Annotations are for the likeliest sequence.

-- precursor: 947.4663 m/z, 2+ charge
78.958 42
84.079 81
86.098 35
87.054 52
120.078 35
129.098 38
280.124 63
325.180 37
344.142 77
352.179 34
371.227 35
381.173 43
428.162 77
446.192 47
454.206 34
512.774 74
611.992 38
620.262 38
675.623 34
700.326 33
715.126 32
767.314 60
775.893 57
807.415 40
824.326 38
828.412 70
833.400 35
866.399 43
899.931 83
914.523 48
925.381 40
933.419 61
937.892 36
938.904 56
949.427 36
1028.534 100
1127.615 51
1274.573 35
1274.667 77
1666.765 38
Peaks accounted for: [(828.412, "y8"), (1028.534, "y10"), (1127.615, "y11"), (1274.667, "y12"), (775.893, "y14^2+"), (833.400, "y15^2+"), (344.142, "b3"), (620.262, "b5"), (767.314, "b6"), (866.399, "b7"), (949.427, "b8-18"), (84.079, "imm. K-17"), (86.098, "imm. L/I"), (120.078, "imm. F")]
Likeliest peptide: DLDFEFVTVDLSTGAHK
Est. probability: 90%
Precursor mass error: +1.3 ppm; Bonds covered: 6 of 16; Measured neutral mass: 1892.918 Da

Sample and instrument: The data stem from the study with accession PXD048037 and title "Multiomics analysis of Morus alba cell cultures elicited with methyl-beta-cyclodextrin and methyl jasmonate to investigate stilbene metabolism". In terms of species, the sample is from Morus alba. Sample conditions: material: suspension culture cells; extract: total protein, phenol extraction, tryptic digest. The sample was digested using trypsin. Measured on 6550 iFunnel Q-TOF LC/MS (CID).